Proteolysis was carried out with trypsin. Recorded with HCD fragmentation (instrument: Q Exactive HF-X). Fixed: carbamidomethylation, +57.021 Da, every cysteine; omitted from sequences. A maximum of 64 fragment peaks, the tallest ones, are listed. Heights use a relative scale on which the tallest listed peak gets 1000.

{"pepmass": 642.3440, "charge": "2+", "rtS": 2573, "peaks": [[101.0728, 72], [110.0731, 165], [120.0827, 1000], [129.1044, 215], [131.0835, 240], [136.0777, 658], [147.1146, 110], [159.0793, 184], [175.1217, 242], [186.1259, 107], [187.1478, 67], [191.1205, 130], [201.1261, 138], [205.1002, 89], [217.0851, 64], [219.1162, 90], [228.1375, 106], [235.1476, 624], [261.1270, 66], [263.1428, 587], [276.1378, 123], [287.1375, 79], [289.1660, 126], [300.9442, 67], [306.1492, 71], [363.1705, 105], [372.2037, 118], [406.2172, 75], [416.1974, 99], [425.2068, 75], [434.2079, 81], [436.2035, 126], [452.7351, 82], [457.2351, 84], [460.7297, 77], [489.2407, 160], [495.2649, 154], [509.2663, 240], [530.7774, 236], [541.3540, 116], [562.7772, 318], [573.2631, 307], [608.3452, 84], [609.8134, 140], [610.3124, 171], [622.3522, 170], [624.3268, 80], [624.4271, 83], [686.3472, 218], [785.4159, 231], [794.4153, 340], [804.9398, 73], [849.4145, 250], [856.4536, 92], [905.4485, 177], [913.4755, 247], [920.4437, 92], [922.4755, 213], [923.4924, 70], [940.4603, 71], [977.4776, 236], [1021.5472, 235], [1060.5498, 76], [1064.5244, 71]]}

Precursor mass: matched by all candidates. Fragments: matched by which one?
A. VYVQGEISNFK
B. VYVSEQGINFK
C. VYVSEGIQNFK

Best fit: A

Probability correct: 0.99
Marked peaks: 120.08 imm(F) | 136.08 imm(Y) | 235.15 a2 | 263.14 b2 | 794.42 y7 | 1021.55 y9 | 129.10 y1-H2O | 922.48 y8 | 905.45 y8-NH3 | 495.26 y4 | 147.11 y1 | 608.35 y5 | 452.74 y8-H2O²⁺ | 101.07 imm(Q)